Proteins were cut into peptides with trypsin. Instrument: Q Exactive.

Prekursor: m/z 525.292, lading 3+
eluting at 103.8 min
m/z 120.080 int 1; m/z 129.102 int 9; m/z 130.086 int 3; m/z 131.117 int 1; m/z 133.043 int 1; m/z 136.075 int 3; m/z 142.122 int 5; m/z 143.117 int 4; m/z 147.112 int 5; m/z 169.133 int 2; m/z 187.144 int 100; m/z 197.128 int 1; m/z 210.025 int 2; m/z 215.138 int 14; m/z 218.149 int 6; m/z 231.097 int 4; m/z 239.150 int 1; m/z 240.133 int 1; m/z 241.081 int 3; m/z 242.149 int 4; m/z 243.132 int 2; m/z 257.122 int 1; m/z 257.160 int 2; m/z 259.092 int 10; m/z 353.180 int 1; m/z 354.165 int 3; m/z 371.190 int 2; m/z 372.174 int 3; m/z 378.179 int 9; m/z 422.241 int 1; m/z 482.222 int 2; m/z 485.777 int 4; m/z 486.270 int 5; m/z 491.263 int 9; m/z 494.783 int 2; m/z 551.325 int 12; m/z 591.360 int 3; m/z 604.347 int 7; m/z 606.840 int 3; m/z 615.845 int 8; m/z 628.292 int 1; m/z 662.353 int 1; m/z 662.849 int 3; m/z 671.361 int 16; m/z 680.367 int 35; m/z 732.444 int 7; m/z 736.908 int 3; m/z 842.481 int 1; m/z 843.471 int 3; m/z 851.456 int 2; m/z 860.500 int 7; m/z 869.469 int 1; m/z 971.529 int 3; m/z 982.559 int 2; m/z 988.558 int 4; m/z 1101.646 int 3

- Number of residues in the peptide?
  Residues: 13.

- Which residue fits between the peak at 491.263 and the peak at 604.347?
  Difference 113.084, in line with leucine or isoleucine (L/I) (residue mass 113.084).

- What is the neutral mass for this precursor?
  Mass (neutral) 1572.854 Da, computed as (m/z − 1.00728) × 3.

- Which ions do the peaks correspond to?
  129.102 y1-H2O; 130.086 y1-NH3; 133.043 Imm-C(cam); 147.112 y1; 187.144 a2; 197.128 b2-H2O; 215.138 b2; 218.149 y2; 231.097 int EE-CO; 241.081 int EE-H2O; 242.149 int LQ; 243.132 int IE; 257.122 int QQ; 257.160 int QK; 259.092 int EE; 353.180 int ELQ-H2O; 354.165 int IEE-H2O; 371.190 int ELQ; 372.174 int IEE; 378.179 y3; 422.241 y7-NH3 2+; 486.270 y8-NH3 2+; 491.263 y4; 494.783 y8 2+; 551.325 y9 2+; 604.347 y5; 606.840 y10-H2O 2+; 615.845 y10 2+; 671.361 y11-H2O 2+; 680.367 y11 2+; 732.444 y6; 736.908 y12 2+; 843.471 y7-NH3; 860.500 y7; 971.529 y8-NH3; 988.558 y8; 1101.646 y9

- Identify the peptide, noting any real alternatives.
  TIEELQQKILC[Carbamidomethyl]AK
Estimated confidence: 99%
Runners-up: n/a

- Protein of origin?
  Keratin, type I cuticular Ha4 (KRT34, O76011, Homo sapiens), residues 109 to 121 (shared; other genes: 1).

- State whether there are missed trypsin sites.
  Cleavage was missed after K8, for a total of 1.

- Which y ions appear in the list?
  y1, y2, y3, y4, y5, y6, y7, y8, y9, y10, y11 and y12.

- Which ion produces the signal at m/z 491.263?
  The peak at m/z 491.263 belongs to y4, i.e. the last 4 residues (LCAK), charge 1+.